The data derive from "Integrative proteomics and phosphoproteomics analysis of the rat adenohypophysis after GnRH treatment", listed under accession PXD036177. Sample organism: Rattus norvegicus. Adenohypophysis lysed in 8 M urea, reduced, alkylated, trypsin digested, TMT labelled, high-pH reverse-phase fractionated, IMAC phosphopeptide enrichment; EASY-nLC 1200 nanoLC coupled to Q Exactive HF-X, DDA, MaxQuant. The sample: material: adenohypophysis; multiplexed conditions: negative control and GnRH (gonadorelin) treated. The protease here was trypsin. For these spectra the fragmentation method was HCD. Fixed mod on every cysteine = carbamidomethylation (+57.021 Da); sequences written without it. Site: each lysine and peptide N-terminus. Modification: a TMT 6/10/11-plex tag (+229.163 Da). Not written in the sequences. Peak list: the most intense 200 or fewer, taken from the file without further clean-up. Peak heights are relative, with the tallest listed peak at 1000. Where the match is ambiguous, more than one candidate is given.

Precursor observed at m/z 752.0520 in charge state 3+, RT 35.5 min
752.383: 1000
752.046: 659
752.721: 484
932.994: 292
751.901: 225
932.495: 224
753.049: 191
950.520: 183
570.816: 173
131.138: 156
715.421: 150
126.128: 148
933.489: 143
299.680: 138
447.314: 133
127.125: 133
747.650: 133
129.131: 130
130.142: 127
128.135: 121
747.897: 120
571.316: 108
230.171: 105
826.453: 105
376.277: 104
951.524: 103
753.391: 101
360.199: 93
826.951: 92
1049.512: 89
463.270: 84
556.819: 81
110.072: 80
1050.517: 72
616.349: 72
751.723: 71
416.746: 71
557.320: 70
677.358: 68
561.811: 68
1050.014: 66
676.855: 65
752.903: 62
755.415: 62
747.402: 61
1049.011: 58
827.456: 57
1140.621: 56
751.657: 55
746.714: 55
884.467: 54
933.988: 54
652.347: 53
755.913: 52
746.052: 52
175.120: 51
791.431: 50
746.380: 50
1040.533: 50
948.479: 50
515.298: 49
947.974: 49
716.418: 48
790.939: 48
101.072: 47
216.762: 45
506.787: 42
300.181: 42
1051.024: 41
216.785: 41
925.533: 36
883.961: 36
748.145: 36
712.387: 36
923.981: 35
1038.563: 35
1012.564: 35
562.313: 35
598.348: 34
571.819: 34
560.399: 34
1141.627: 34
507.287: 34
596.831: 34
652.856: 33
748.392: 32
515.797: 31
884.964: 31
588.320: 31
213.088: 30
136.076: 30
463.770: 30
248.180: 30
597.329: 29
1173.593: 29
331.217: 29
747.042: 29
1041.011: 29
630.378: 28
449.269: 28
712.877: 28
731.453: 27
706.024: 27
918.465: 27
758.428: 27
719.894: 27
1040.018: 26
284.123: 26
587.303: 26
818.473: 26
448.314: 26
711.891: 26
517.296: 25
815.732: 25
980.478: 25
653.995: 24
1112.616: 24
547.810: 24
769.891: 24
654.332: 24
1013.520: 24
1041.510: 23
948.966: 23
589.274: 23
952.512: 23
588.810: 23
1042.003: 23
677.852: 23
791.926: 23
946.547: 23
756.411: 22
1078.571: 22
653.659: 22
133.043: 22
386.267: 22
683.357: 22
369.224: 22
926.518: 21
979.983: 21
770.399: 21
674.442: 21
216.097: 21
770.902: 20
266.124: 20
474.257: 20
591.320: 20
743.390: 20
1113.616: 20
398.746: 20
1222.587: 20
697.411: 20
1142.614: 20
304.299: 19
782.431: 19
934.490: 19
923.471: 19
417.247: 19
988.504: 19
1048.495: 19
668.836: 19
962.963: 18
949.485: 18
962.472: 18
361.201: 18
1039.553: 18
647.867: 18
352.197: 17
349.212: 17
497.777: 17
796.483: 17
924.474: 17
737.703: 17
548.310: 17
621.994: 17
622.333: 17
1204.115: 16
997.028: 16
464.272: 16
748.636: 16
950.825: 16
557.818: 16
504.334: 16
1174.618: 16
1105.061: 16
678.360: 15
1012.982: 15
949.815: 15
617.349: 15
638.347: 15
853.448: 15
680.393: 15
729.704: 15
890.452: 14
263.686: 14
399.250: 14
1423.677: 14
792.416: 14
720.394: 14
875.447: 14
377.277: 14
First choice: TWLQCYPEDKDANR - fairly confident, 90%
Molecular formula: C93[13C]8H154N24[15N]2O30S
Monoisotopic mass: 2253.1254 Da
Explained intensity: 37%
Bond coverage: 11 of 13
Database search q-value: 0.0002
Interpreted peaks: Q immonium (101.072), reporter (126.128), reporter (127.125), reporter (128.135), reporter (129.131), reporter (130.142), reporter (131.138), C(cam) immonium (133.043), Y immonium (136.076), y1 (175.120), whole tag (230.171), b1 (331.217), y3 (360.199), y3 13C (361.201), y5^2 (416.746), y5^2 13C (417.247), y6^2 (474.257), b2 (517.296), y8^2 (587.303), b3 (630.378), y9^2 (668.836), prec-18^3 (746.052), prec-18^3 13C (746.380), prec-18^3 13C2 (746.714), prec^3 (752.046), prec^3 13C (752.383), prec^3 13C2 (752.721), prec^3 13C3 (753.049), b4 (758.428), b10^2 (890.452), b5 (918.465), b11^2 (947.974), b11^2 13C (948.479), y13^2 (962.472), y8 (1173.593)